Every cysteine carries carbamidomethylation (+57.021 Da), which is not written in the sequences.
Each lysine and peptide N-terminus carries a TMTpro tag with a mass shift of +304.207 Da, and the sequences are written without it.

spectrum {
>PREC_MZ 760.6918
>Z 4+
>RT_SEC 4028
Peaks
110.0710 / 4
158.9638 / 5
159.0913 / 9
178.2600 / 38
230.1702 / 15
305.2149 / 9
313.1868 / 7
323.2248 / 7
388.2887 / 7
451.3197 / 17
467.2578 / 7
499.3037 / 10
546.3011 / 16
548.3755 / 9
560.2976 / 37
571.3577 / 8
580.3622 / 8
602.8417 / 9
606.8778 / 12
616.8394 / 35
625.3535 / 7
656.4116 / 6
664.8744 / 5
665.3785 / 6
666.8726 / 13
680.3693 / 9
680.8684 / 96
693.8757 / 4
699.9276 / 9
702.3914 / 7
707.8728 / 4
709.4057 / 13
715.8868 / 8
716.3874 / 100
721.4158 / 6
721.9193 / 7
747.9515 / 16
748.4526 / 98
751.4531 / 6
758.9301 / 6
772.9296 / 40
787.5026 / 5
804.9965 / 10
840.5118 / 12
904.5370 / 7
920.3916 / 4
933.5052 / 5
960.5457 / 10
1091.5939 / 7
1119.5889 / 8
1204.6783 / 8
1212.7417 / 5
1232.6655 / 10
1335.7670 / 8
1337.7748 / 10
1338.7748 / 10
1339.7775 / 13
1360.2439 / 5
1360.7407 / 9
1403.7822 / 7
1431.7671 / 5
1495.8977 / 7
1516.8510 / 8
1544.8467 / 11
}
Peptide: RAGEQSWIQALPSVAKEEK
Posterior probability: 99%
Alternative assignments: none close
Molecular formula: C117[13C]21H226N30[15N]6O39
Calculated monoisotopic mass: 3038.7335 Da
Precursor error: +1.5 ppm
Matched intensity: 70%
Bonds covered: 13 of 18
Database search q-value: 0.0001
Source protein: D-glutamate cyclase, mitochondrial (Dglucy, Q8BH86)
Measured neutral mass: 3038.738 Da
Assignments: y1 451.3197 | y2 580.3622 | y3 709.4057 | y4 2+ 571.3577 | y5 1212.7417 | y5 2+ 606.8778 | y6 2+ 656.4116 | y7 2+ 699.9276 | y8 1495.8977 | y8 2+ 748.4526 | y8 3+ 499.3037 | y9 2+ 804.9965 | y10 2+ 840.5118 | y11 2+ 904.5370 | b6 933.5052 | b6 2+ 467.2578 | b7 1119.5889 | b7 2+ 560.2976 | b8 1232.6655 | b8 2+ 616.8394 | b9 1360.7407 | b9 2+ 680.8684 | b10 1431.7671 | b10 2+ 716.3874 | b11 1544.8467 | b11 2+ 772.9296 | b10-NH3 2+ 707.8728 | a7 1091.5939 | a8 1204.6783 | a11 1516.8510 | internal IQA 313.1868 | internal PSVAK 787.5026 | imm(W) 159.0913 | tag ion 305.2149

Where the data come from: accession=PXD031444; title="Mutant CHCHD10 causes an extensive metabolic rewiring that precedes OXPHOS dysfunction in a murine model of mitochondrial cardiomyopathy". Sample origin: Mus musculus. Sample conditions: material: heart. Cleaved with trypsin. Instrument: Orbitrap Fusion Lumos; fragmentation: HCD.